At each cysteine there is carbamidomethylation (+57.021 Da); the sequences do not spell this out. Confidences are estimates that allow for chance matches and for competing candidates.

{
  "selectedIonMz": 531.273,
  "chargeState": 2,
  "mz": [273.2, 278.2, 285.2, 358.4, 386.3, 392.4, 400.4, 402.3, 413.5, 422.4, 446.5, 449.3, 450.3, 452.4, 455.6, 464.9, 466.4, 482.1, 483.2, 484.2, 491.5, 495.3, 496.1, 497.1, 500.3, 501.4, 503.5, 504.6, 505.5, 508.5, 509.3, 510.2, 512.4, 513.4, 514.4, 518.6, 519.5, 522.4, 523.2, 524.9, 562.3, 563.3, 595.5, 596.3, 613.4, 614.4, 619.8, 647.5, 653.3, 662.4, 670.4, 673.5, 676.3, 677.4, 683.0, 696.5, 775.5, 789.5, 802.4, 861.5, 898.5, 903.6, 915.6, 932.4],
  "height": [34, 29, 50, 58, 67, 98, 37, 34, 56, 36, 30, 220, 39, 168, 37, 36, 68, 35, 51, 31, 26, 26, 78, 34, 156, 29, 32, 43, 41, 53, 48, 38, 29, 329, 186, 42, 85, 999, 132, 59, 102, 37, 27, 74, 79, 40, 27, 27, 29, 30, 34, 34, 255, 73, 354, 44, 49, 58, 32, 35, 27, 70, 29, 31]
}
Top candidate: GTNLNIGNMK
Certainty: confident
Formula: C43H76N14O15S; Monoisotopic mass: 1060.5335 Da; Share of listed intensity explained: 52%; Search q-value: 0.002; From protein: Sema domain-containing protein (A0A8W8LTF4); Residues: 931-940; Species: Magallana gigas; Precursor neutral mass: 1060.531 Da; Order not shown by the fragments: G1-T2
Peak annotations: 273.2 is b3, 278.2 is y2, 386.3 is b4, 392.4 is y3, 449.3 is y4, 450.3 is y4 isotope, 452.4 is y8^2, 500.3 is b5, 501.4 is b5 isotope, 522.4 is p-H2O^2, 562.3 is y5, 563.3 is y5 isotope, 595.5 is b6-H2O, 596.3 is b6-NH3, 613.4 is b6, 614.4 is b6 isotope, 670.4 is b7, 676.3 is y6, 677.4 is y6 isotope, 789.5 is y7, 898.5 is b9-NH3, 903.6 is y8, 915.6 is b9

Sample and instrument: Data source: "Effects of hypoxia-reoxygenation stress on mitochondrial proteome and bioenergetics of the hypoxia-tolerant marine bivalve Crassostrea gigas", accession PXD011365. Organism: Magallana gigas. Recorded for this sample: material: gill mitochondria; extract: phosphoprotein-enriched mitochondrial proteins. Proteins were proteolysed with trypsin. Expect fragment mass errors of up to 0.5 m/z.